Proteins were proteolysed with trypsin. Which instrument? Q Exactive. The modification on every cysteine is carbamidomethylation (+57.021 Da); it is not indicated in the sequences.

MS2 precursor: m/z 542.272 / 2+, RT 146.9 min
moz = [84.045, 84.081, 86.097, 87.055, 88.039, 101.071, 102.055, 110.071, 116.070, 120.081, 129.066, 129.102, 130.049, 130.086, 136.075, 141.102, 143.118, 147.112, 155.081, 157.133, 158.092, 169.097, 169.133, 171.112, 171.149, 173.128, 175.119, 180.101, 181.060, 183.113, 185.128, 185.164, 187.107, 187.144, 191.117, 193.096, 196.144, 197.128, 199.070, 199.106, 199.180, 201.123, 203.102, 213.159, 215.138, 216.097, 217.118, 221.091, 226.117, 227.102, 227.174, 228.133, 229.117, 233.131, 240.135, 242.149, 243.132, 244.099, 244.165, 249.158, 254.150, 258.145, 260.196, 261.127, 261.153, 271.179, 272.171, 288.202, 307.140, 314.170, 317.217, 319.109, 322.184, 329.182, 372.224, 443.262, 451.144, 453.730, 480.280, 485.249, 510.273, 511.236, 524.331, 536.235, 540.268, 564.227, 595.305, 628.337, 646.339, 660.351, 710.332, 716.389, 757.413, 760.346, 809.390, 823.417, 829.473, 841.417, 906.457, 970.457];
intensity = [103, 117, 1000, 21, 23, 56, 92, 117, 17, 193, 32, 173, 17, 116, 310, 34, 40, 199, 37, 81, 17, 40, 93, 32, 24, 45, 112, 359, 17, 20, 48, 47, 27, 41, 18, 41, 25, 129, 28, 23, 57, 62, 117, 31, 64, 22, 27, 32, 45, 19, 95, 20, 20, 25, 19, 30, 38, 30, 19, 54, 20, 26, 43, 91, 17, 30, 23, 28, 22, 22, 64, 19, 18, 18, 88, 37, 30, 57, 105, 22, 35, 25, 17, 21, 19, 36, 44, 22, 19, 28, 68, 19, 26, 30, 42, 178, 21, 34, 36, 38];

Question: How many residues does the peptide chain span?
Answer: The peptide is 9 residues long.

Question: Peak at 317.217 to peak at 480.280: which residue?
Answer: The step is 163.063; tyrosine (Y) has residue mass 163.063 and matches it.

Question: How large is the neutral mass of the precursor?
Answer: Taking the proton mass 1.00728 off the m/z and then multiplying by 2 gives 1082.529 Da.

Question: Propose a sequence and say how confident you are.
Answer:
- LM[Oxidation]LDDYGIK - 99%

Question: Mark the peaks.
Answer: 84.081 = immonium K-NH3, 86.097 = immonium L/I, 88.039 = immonium D, 129.102 = y1-H2O+, 130.086 = y1-NH3+, 136.075 = immonium Y, 147.112 = y1+, 197.128 = b2-CH4SO+, 233.131 = a2+, 260.196 = y2+, 261.127 = b2+, 317.217 = y3+, 451.144 = int. DDYG, 480.280 = y4+, 510.273 = parent-CH4SO++, 540.268 = b5-CH4SO+, 595.305 = y5+, 710.332 = y6+, 760.346 = b7-CH4SO+, 823.417 = y7+, 906.457 = y8-CH4SO+, 970.457 = y8+

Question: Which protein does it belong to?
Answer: LEM_emerin domain-containing protein isoform X1 (si:ch211-150o23.2, A0AC58G7D0), residues 14 to 22.